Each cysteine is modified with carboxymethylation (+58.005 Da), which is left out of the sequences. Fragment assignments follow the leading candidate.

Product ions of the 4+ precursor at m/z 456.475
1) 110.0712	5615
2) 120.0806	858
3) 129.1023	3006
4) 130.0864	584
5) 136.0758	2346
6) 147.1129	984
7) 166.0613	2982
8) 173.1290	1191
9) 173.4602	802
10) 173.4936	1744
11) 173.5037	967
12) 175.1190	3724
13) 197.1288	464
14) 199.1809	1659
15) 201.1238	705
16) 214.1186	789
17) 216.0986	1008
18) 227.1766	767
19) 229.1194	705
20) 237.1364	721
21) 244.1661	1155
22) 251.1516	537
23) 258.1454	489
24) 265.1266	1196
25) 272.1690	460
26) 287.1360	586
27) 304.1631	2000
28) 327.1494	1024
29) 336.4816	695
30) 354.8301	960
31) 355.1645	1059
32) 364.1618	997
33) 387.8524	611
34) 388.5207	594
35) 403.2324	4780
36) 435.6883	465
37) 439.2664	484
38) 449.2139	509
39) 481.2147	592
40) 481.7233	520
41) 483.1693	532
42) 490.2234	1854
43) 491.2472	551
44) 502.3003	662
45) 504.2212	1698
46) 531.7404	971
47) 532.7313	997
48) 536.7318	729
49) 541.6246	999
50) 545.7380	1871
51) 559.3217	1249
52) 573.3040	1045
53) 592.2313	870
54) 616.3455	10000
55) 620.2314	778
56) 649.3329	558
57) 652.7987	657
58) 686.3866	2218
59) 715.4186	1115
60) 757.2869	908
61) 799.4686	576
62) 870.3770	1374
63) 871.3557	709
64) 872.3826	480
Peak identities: 175.1190 (y1 +R), 304.1631 (y2 +E), 403.2324 (y3 +V), 502.3003 (y4 +V), 559.3217 (y5 +G), 616.3455 (y6 +G), 715.4186 (y7 +V), 166.0613 (b1 +(fo)-H), 265.1266 (b2 +V), 483.1693 (b4 +CG), 620.2314 (b5 +H), 757.2869 (b6 +H), 870.3770 (b7 +L), 435.6883 (b7^2), 504.2212 (b8^2 +H), 336.4816 (b8^3), 287.1360 (y2-NH3), 545.7380 (b9-H2O^2), 237.1364 (a2), 592.2313 (a5), 173.1290 (internal TV-CO), 201.1238 (internal TV), 214.1186 (internal VGG), 229.1194 (internal VE), 251.1516 (internal HL), 258.1454 (internal TVG), 110.0712 (Imm-H)
ID: (fo)-HVCGHHLHTVGGVVER [probable]
Taxon: Homo sapiens
Order not shown by the fragments: C3-G4

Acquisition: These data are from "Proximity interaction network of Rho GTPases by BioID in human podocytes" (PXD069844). This one is from Homo sapiens. Sample details: material: immortalized podocytes, streptavidin pulldown; treatment: BioID bait Cdc42; genotype: wild type. The proteins had been digested by trypsin. Measurements were performed with Orbitrap Fusion as the instrument.